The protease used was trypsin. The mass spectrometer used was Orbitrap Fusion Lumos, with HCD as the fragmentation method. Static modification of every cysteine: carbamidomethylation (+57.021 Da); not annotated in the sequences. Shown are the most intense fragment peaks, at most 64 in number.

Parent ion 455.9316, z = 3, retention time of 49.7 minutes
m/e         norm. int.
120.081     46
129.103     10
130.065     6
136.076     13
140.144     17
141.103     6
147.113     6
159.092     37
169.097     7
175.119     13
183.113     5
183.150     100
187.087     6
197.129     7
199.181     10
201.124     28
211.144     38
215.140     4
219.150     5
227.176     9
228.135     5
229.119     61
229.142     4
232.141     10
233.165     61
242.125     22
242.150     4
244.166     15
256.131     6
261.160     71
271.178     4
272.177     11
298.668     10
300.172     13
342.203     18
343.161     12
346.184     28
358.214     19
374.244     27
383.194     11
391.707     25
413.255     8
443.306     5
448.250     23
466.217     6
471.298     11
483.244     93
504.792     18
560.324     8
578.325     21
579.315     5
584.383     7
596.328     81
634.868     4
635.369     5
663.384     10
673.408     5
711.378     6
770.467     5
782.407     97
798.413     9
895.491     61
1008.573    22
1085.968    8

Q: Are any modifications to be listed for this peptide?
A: No modifications to list.

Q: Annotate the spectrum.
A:
175.119  y1
232.141  y2
346.184  y3
483.244  y4
242.125  y4++
596.328  y5
298.668  y5++
782.407  y6
391.707  y6++
895.491  y7
448.250  y7++
1008.573  y8
504.792  y8++
578.325  y9++
634.868  y10++
211.144  b2
358.214  b3
471.298  b4
584.383  b5
770.467  b6
466.217  y4-NH3
383.194  y6-NH3++
183.150  a2
443.306  a4
199.181  internal-LL-CO
227.176  internal-LL
233.165  internal-LF-CO
261.160  internal-LF
272.177  internal-LW-CO
300.172  internal-LW
374.244  internal-LFL
413.255  internal-LLW
560.324  internal-FLLW
120.081  imm(F)
159.092  imm(W)
635.369  y10++ 13C

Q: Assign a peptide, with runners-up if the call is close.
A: PLFLLWLHNGR
Conf.: secure, 99%